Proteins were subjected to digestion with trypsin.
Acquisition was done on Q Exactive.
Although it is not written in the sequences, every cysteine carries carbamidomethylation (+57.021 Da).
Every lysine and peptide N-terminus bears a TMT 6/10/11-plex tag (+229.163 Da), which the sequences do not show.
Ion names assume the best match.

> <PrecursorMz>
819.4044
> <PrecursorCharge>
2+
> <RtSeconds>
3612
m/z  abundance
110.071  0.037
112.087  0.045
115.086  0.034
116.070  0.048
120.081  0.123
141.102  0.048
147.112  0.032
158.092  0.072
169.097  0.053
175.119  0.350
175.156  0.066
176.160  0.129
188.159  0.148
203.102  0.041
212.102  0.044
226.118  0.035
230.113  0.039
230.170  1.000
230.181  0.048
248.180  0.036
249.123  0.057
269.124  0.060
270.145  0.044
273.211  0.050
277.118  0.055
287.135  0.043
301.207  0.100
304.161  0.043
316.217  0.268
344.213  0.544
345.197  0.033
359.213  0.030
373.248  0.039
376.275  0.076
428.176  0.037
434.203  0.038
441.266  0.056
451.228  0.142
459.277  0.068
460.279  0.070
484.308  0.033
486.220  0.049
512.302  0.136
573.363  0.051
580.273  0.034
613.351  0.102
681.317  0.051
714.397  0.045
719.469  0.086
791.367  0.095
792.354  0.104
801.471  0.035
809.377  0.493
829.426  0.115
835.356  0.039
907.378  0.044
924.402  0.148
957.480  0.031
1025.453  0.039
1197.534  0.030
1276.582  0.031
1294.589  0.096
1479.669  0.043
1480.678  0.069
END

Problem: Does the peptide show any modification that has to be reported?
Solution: Yes, as follows: deamidation on N6.

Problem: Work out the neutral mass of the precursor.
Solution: Mass (neutral) 1636.794 Da, computed as (m/z − 1.00728) × 2.

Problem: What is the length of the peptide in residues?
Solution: 12 residues long.

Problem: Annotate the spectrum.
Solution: immonium R-NH3 = 112.09; immonium F = 120.08; internal PA-CO = 141.10; y1-NH3 = 158.09; internal PA = 169.10; y1 = 175.12; internal TT = 203.10; internal QT-H2O = 212.10; internal QT = 230.11; intact tag = 230.17; internal EF-CO = 249.12; internal PAT = 270.15; internal EF = 277.12; y2-NH3 = 287.14; y2 = 304.16; a1 = 316.22; b1 = 344.21; y3-NH3 = 434.20; b2 = 441.27; y3 = 451.23; a3 = 484.31; internal PATTN[Deamidated] = 486.22; b3 = 512.30; y4 = 580.27; b4 = 613.35; y5 = 681.32; b5 = 714.40; y6-H2O = 791.37; y6-NH3 = 792.35; y6 = 809.38; b6 = 829.43; y7-NH3 = 907.38; y7 = 924.40; b7 = 957.48; y8 = 1025.45; y10 = 1197.53; y11-H2O = 1276.58; y11 = 1294.59

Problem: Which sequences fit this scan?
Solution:
#1 NPATTN[Deamidated]QTEFER (0.99)